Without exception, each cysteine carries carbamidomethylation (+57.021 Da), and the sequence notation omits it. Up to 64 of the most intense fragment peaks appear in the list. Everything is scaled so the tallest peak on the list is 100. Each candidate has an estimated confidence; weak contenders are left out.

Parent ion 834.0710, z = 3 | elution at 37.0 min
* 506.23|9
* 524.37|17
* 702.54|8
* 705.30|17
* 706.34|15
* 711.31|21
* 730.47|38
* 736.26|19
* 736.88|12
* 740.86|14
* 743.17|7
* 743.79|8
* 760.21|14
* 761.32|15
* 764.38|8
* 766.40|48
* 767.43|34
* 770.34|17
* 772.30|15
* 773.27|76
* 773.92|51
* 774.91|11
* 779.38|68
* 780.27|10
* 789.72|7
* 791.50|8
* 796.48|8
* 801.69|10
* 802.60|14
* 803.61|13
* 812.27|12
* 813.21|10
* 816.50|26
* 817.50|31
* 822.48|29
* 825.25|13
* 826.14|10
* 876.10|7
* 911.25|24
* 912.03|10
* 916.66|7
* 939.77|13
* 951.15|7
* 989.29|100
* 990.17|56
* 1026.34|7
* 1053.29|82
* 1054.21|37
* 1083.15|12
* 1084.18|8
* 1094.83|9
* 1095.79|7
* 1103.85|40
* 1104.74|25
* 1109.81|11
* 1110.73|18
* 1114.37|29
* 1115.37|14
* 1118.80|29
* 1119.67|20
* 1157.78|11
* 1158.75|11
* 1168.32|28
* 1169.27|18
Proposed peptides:
1. VSSPGSRPPIHTTTEDSAGVQTEF (0.90)
Molecular formula: C106H166N30O40
Mass error: +1.4 ppm
Cleavages seen: 8 of 23
Order taken from the database: V1-S2, P4-A18
Assigned peaks: y4 524.37, y21++ 1114.37, y21+++ 743.17, y22++ 1157.78, y22+++ 772.30, b18++ 911.25, b19++ 939.77, b20++ 989.29, b21++ 1053.29, b22++ 1103.85, b23++ 1168.32, b23+++ 779.38, y4-H2O 506.23

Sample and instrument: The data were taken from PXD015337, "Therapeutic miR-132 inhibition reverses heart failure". Source species: Rattus norvegicus. Sample conditions: material: neonatal rat cardiomyocytes, membrane protein fraction. Digestion enzyme: trypsin. Instrument = Orbitrap Fusion Lumos. Fragment masses are of low resolution, good to about 0.5 m/z.